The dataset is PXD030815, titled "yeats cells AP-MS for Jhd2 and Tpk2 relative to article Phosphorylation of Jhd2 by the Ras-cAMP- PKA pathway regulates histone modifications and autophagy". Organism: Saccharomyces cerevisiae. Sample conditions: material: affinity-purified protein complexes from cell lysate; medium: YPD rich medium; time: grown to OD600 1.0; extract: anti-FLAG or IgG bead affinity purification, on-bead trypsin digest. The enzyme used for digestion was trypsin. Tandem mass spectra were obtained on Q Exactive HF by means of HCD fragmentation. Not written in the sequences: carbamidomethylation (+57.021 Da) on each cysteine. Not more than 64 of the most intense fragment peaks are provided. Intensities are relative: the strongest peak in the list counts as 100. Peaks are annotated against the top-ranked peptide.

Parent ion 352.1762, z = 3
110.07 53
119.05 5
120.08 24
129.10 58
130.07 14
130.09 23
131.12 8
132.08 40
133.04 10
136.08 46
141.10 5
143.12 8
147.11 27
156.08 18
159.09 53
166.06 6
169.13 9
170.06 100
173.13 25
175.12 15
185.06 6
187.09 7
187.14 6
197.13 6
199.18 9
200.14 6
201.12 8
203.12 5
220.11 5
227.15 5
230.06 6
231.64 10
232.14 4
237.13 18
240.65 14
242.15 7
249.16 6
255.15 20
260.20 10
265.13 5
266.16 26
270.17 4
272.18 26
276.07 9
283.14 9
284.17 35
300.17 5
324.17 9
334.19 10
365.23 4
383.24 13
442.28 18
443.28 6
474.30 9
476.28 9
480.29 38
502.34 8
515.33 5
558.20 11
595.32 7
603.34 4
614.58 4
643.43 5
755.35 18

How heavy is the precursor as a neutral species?
The neutral mass is 1053.507 Da, from (m/z − 1.00728) × 3.

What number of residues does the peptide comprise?
The peptide is 8 residues long.

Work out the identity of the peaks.
y1 at 147.11, y2 at 284.17, y3 at 383.24, y4 at 480.29, y4^2 at 240.65, y5 at 595.32, y6 at 755.35, b2 at 300.17, y1-H2O at 129.10, y1-NH3 at 130.09, y2-H2O at 266.16, y3-H2O at 365.23, a2 at 272.18, PVH internal at 334.19, immonium H at 110.07, immonium C(cam) at 133.04, immonium W at 159.09

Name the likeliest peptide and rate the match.
WICDPVHK (99%)